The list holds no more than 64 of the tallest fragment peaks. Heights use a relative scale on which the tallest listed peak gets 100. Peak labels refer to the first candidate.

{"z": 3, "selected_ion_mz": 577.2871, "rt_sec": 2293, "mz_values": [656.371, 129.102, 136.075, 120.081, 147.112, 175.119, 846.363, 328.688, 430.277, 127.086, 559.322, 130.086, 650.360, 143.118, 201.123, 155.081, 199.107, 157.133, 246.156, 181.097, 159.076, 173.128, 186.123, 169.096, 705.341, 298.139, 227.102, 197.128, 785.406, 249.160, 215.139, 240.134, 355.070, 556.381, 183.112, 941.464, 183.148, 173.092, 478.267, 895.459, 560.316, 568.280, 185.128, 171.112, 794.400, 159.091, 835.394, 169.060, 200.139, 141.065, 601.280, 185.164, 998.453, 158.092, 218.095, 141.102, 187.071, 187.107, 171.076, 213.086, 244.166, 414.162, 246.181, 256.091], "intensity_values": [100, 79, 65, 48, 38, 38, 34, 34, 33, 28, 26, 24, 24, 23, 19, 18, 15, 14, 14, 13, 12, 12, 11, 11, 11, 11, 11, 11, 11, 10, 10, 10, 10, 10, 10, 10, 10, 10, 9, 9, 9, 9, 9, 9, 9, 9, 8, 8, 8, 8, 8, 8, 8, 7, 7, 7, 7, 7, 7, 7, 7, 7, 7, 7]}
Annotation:
| m/z | ion |
|---|---|
| 175.119 | y1 |
| 246.156 | y2 |
| 430.277 | y4 |
| 559.322 | y5 |
| 656.371 | y6 |
| 328.688 | y6²⁺ |
| 785.406 | y7 |
| 846.363 | b7 |
| 158.092 | y1-NH3 |
| 218.095 | a2 |
| 298.139 | int PEA |
Best candidate: NMKLDEDVEPEAIAR
Chance of being right: 99%
Competing matches: none in contention
Modifications: none
Formula: C72H120N20O27S
Mass error: +2.4 ppm
Cleavages seen: 7 of 14
Species: Phaeodactylum tricornutum
Residues whose order the peaks leave open: N1-D7, A12-I13

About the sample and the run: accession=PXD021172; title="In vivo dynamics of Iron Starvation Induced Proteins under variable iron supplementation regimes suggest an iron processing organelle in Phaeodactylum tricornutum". Source species: Phaeodactylum tricornutum. Recorded for this sample: material: cells. The proteins had been digested by trypsin. Instrument for these spectra: Q Exactive Plus.